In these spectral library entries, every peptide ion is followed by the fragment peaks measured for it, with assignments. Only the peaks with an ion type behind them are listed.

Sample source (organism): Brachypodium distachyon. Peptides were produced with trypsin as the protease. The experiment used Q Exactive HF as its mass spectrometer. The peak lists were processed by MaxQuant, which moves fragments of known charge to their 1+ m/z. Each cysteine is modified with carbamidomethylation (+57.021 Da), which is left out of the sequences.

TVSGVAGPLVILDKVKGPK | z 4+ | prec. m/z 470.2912
(127.087,0.062) [internal-GP-CO]; (129.102,0.183) [y1-H2O]; (145.061,0.072) [internal-SG]; (155.082,0.062) [internal-GP]; (173.129,1.000) [a2]
(183.149,0.097) [internal-PL-CO]; (185.165,0.094) [internal-LV-CO]; (201.123,0.226) [b2]; (211.145,0.076) [internal-PL]; (213.160,0.046) [internal-LV]
(226.119,0.052) [internal-AGP]; (244.130,0.207) [internal-DK]; (268.165,0.047) [internal-GPL]; (301.187,0.100) [y3]; (327.167,0.054) [b4-H2O]
(339.201,0.052) [internal-AGPL]; (343.198,0.023) [internal-DKV]; (345.176,0.061) [b4]; (426.232,0.028) [b5-H2O]; (429.285,0.046) [y4]
(444.246,0.042) [b5]; (499.327,0.026) [y9^2]; (528.354,0.039) [y5]; (554.292,0.075) [b7-H2O]; (656.446,0.049) [y6]
(717.956,0.065) [y14^2]; (771.472,0.118) [y7]; (884.556,0.119) [y8]; (997.636,0.220) [y9]
Confidence: 0.99

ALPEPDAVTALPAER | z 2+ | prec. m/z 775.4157
(157.133,0.231) [a2]; (175.119,0.295) [y1]; (185.129,0.102) [b2]; (284.124,0.420) [internal-PDA]; (383.191,0.254) [internal-PDAV]
(472.249,0.432) [y4]; (570.307,0.183) [y11^2]; (585.338,0.091) [y5]; (656.370,0.256) [y6]; (757.422,0.651) [y7]
(856.487,0.162) [y8]; (927.530,0.178) [y9]; (1139.612,1.000) [y11]
Confidence: 0.99